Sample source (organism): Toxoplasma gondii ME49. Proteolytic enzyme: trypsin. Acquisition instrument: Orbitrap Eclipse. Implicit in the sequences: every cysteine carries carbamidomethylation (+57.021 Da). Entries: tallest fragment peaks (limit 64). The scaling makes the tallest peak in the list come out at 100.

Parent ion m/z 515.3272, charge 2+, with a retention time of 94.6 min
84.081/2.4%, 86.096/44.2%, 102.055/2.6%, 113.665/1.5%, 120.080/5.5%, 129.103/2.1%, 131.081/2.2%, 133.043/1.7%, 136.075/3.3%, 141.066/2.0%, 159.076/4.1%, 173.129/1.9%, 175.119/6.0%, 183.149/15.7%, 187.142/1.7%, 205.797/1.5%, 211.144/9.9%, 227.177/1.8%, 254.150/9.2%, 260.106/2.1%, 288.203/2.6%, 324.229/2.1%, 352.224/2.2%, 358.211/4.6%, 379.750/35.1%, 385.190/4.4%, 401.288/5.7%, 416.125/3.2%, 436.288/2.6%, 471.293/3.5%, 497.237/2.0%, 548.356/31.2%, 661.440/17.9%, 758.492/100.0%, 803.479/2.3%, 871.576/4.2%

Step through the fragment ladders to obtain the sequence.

Taking the precursor at m/z 515.3272 with its charge of 2+, we get a neutral mass of 1028.640 Da.

y series, read from the C-terminus, starting from water plus a proton (19.018):
y1 175.119: +156.101 = R
y2 288.203: +113.084 = L/I
y3 401.288: +113.085 = L/I
y4 548.356: +147.068 = F
y5 661.440: +113.084 = L/I
y6 758.492: +97.052 = P
y7 871.576: +113.084 = L/I
Gap from the last y ion to MH+: 158.07 = maybe A + S, or G + T; order not shown

Together the steps give (158.07 Da)LPLFLLR, with each open stretch written as its mass. L is written for L/I.

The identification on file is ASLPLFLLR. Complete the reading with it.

AS accounts for the 158.07 gap (calc. 158.069).
The peptide's calculated mass is 1028.638 Da.

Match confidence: very strong, 99%
Marked peaks: {"86.10": "imm(L/I)", "120.08": "imm(F)", "131.08": "a2", "141.07": "b2-H2O", "159.08": "b2", "175.12": "y1", "183.15": "int(LP-CO)", "211.14": "int(LP)", "227.18": "int(LL)", "254.15": "b3-H2O", "288.20": "y2", "324.23": "int(LPL)", "358.21": "int(PLF)", "379.75": "y6^2", "401.29": "y3", "436.29": "y7^2", "471.29": "y8-NH3^2", "548.36": "y4", "661.44": "y5", "758.49": "y6", "871.58": "y7"}